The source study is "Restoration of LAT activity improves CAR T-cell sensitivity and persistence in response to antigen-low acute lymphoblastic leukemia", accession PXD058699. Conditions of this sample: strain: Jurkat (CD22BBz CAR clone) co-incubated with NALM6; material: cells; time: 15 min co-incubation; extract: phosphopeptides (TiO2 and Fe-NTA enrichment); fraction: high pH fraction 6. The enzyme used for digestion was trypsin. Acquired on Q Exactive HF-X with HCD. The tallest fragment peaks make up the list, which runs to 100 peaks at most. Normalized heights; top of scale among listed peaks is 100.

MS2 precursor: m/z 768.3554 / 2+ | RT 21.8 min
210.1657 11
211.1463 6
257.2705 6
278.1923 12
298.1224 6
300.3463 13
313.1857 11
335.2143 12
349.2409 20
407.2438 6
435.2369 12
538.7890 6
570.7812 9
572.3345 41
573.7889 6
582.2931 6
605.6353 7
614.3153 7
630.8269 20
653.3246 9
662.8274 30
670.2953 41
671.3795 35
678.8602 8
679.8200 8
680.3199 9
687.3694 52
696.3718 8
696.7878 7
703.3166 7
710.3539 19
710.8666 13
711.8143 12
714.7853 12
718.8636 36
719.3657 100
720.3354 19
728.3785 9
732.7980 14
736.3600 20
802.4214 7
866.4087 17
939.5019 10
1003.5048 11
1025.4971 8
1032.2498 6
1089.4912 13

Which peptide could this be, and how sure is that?
#1 IPSHHFM[+15.9949]PGS[+79.9663]PTK[+4.0251] (99%)

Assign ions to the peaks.
y3	349.2409
y12^2+	711.8143
b2	211.1463
b4	435.2369
b6	719.3657
b7	866.4087
y6-H3PO4	572.3345
y9-H3PO4	1003.5048
y10-H3PO4^2+	570.7812
y12-H3PO4^2+	662.8274
y12-CH4SO^2+	679.8200
b10-H3PO4	1089.4912
a4	407.2438
precursor-CH4SO^2+	736.3600
y12-CH4SO^2+ isotope	680.3199

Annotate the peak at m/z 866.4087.
Peak at m/z 866.4087, assigned b7: the first 7 residues (IPSHHFM), charge 1+.

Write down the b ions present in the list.
b2, b4, b6 and b7.

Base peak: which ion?
The peak at m/z 719.3657 comes from b6, that is, the first 6 residues (IPSHHF), charge 1+.

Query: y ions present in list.
y3 and y12.